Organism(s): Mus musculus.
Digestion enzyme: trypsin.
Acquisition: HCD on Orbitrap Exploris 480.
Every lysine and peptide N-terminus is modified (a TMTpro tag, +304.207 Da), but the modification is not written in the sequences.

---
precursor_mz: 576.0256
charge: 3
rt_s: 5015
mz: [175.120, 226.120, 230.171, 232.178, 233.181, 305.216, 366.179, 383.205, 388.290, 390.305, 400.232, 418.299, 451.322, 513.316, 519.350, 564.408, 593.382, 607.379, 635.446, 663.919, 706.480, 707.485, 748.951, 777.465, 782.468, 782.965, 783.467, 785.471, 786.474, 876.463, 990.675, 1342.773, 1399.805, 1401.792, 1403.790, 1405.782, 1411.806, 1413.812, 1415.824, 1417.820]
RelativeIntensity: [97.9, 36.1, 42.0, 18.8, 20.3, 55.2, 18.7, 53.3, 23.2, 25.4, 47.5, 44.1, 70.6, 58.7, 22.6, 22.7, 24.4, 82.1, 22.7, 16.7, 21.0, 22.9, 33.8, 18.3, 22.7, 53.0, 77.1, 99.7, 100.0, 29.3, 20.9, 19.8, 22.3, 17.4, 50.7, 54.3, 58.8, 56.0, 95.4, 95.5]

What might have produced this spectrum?
LKFSEIPQR, probability 0.99

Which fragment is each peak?
175.120 = y1, 400.232 = y3, 513.316 = y4, 876.463 = y7, 418.299 = b1, 607.379 = b5++, 663.919 = b6++, 383.205 = y3-NH3, 390.305 = a1, 305.216 = whole tag

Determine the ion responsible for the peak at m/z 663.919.
What appears at m/z 663.919 is b6++, namely the first 6 residues (LKFSEI), charge 2+.

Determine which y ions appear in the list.
y1, y3, y4 and y7.